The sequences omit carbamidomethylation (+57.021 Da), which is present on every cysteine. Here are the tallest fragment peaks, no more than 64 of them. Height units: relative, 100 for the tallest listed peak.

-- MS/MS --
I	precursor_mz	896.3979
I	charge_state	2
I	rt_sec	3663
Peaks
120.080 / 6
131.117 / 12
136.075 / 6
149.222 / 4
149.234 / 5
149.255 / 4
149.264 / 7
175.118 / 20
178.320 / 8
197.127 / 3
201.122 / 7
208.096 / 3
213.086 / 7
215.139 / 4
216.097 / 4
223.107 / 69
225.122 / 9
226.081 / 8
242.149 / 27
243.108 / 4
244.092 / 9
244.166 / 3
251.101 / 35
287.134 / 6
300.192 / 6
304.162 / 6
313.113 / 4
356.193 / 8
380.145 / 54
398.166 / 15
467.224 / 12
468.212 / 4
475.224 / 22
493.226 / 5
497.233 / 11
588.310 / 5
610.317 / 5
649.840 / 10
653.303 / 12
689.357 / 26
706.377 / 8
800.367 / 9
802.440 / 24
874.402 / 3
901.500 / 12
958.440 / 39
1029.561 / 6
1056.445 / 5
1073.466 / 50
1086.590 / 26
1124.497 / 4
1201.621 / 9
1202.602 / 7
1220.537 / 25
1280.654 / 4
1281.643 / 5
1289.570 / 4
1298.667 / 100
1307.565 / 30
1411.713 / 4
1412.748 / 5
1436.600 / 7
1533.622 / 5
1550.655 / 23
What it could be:
- LQNESFN[Deamidated]GTFWYER: 99%
Modifications: deamidation on N7 | Monoisotopic mass: 1790.7900 Da | Precursor error: -4.9 ppm | Matched intensity: 35% | Cleavages seen: 11 of 13 | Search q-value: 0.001 | From protein: Abortive phage infection protein C-terminal domain-containing protein (MMP0481, Q6LZZ2) | Residues: 387-400 | Neutral mass: 1790.781 Da
Fragment ions: 120.080 (Imm-F); 136.075 (Imm-Y); 175.118 (y1); 225.122 (b2-NH3); 242.149 (b2); 287.134 (y2-NH3); 304.162 (y2); 356.193 (b3); 467.224 (y3); 468.212 (b4-NH3); 653.303 (y4); 800.367 (y5); 958.440 (y7); 1056.445 (y8-NH3); 1073.466 (y8); 1220.537 (y9); 1289.570 (y10-H2O); 1307.565 (y10); 1436.600 (y11); 1533.622 (y12-NH3); 1550.655 (y12)

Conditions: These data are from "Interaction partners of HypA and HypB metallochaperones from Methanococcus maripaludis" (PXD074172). This one is from Methanococcus maripaludis. Sample conditions: material: Strep-Tactin affinity-purified protein complexes. The enzyme used for digestion was trypsin. For these measurements the instrument was Orbitrap Fusion Lumos.